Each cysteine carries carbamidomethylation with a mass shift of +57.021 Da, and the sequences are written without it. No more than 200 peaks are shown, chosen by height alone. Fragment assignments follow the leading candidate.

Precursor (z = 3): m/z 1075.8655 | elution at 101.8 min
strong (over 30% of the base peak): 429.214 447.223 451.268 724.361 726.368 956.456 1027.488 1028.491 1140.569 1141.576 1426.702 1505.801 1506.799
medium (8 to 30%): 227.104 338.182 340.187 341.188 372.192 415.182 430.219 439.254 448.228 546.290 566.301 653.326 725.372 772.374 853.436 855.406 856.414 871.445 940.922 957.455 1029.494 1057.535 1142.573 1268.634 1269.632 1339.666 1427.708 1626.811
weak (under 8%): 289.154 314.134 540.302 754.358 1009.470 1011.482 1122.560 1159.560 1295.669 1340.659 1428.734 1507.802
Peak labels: {"338.18": "y2 +YR", "451.27": "y3 +I", "566.30": "y4 +D", "653.33": "y5 +S", "724.36": "y6 +A", "855.41": "y7 +M", "956.46": "y8 +T", "1027.49": "y9 +A", "1140.57": "y10 +I", "1268.63": "y11 +Q", "1339.67": "y12 +A", "1426.70": "y13 +S", "1626.81": "y15 +SL", "772.37": "b7", "871.45": "b8 +V", "1057.54": "b9 +W", "1009.47": "y9-H2O", "1122.56": "y10-H2O", "314.13": "b3-H2O", "415.18": "b4-H2O", "754.36": "b7-H2O", "853.44": "b8-H2O", "227.10": "int(PE)", "340.19": "int(PEL)", "439.25": "int(PELV)", "341.19": "int(PEL) isotope", "856.41": "y7 isotope", "957.46": "y8 isotope", "1028.49": "y9 isotope", "1029.49": "y9 2nd isotope", "1141.58": "y10 isotope", "1142.57": "y10 2nd isotope", "1269.63": "y11 isotope", "1340.66": "y12 isotope", "1427.71": "y13 isotope"}
Hits:
#1 TTETPELVWTPAMAASLSAQIATMASDIYR 99%
Modified residues: none
Bond coverage: 16 of 29
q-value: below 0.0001
Order not fixed by the main ion series: T1-L7, T10-A15, S16-L17, Y29-R30

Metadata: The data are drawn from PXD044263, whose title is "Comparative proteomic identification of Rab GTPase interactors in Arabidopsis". The sample was obtained from Arabidopsis thaliana. Digested with trypsin. Source instrument: Q Exactive.